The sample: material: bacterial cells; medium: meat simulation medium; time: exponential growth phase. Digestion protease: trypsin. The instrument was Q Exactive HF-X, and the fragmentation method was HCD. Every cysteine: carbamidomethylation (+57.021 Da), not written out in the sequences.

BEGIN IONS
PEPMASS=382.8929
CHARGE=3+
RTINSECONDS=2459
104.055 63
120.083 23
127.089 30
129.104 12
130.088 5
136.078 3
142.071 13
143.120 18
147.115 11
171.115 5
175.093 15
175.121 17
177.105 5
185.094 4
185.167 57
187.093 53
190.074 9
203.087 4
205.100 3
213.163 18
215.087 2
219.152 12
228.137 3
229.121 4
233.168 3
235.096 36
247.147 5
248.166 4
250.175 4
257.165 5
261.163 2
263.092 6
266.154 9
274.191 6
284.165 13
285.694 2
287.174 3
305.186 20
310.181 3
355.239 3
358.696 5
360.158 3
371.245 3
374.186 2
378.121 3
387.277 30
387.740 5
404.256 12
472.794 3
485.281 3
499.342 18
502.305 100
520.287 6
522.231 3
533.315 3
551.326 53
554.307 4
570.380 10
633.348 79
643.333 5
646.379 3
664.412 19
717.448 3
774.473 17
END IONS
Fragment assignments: y1 147.115 | y4 499.342 | y4(2+) 250.175 | y5 570.380 | y5(2+) 285.694 | y6 717.448 | y7 774.473 | y7(2+) 387.740 | y9(2+) 472.794 | b2 203.087 | y1-18 129.104 | y1-17 130.088 | a2 175.093 | internal-GIG 228.137 | imm. M 104.055 | imm. F 120.083
Rank 1: AMGIGFAPVRK, probability 90%
Modified residues: none; Chemical formula: C52H87N15O12S; Calculated monoisotopic mass: 1145.6379 Da; Matched intensity: 22%; Cleavages seen: 6 of 10; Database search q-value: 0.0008; Measured neutral mass: 1145.657 Da; Termini: one end was not made by the enzyme